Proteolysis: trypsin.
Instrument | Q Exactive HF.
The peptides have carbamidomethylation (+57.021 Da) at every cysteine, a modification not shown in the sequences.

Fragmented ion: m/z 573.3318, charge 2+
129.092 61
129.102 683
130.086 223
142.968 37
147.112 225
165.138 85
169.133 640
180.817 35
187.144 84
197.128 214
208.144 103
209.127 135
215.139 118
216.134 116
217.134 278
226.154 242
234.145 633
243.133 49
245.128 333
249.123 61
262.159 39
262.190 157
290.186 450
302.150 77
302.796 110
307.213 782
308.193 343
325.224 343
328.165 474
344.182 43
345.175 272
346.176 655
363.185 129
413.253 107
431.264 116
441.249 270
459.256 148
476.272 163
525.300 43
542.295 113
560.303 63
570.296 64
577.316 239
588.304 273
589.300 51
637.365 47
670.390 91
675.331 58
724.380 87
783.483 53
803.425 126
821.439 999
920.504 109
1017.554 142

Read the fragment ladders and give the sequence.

Given a precursor m/z of 573.3318 and a charge of 2+, the neutral mass equals 1144.649 Da.

y fragments, read from the C-terminus, starting with one water and one proton (19.018):
y1 147.112: +128.094 = K
y2 234.145: +87.033 = S
y3 363.185: +129.040 = E
y4 476.272: +113.087 = L/I
y5 577.316: +101.044 = T
y6 724.380: +147.064 = F
y7 821.439: +97.059 = P
y8 920.504: +99.065 = V
y9 1017.554: +97.050 = P
Delta (MH+ - last y): 128.10 = K

b series from the N-terminal end, starting value H+ (1.007):
b2 226.154: +225.147 = perhaps K + P (order unknown)
b3 325.224: +99.070 = V
b? 670.390: +345.166 = a gap that this step does not resolve
b? 783.483: +113.093 = L/I
Last b ion to MH+ minus water: 344.16 = a gap that this step does not resolve

The assignment is KPVPFTIESK, and calculation gives its mass as 1144.649 Da. Telling L from I takes more than these masses.

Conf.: 99%
Fragment annotation: y_1-H2O = 129.10 | y_1-NH3 = 130.09 | y_1 = 147.11 | int(PV-CO) = 169.13 | int(TI-CO) = 187.14 | int(PV) = 197.13 | b_2-H2O = 208.14 | b_2-NH3 = 209.13 | int(TI) = 215.14 | y_2-H2O = 216.13 | int(PF-CO) = 217.13 | b_2 = 226.15 | y_2 = 234.15 | int(IE) = 243.13 | int(PF) = 245.13 | int(FT) = 249.12 | b_3-H2O = 307.21 | b_3-NH3 = 308.19 | b_3 = 325.22 | int(PFT-H2O) = 328.17 | int(TIE) = 344.18 | y_3-H2O = 345.18 | int(PFT) = 346.18 | y_3 = 363.19 | int(PVPF) = 441.25 | int(PFTI) = 459.26 | y_4 = 476.27 | int(PVPFT) = 542.30 | y_5 = 577.32 | int(PFTIE) = 588.30 | b_6 = 670.39 | int(PFTIES) = 675.33 | y_6 = 724.38 | b_7 = 783.48 | y_7-H2O = 803.43 | y_7 = 821.44 | y_8 = 920.50 | y_9 = 1017.55